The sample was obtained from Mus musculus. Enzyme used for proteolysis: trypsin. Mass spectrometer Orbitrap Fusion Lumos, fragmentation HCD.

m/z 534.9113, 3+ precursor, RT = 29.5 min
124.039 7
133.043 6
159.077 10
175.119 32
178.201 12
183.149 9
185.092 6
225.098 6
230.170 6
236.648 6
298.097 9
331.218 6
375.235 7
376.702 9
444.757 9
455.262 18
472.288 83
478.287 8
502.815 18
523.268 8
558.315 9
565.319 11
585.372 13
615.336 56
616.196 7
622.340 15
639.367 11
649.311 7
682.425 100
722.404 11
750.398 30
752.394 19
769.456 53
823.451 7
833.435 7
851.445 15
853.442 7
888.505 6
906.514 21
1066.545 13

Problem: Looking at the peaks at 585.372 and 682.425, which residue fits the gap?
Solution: The gap equals 97.053 and corresponds to proline (P), which has a residue mass of 97.053.

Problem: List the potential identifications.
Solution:
* TGM(+15.99)C(+57.02)AC(+57.02)HSPLPSIR	0.99

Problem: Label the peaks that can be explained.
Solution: 133.043 imm. C(cam), 159.077 b2, 175.119 y1, 185.092 int SP, 225.098 int HS, 236.648 y4^2, 298.097 int C(+57.02)H, 375.235 y3, 444.757 y8-18^2, 455.262 y4-17, 472.288 y4, 585.372 y5, 649.311 y11^2, 682.425 y6, 769.456 y7, 888.505 y8-18, 906.514 y8, 1066.545 y9

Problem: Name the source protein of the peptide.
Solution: Dihydropyrimidine dehydrogenase [NADP(+)] (Dpyd, Q8CHR6), residues 319 to 332.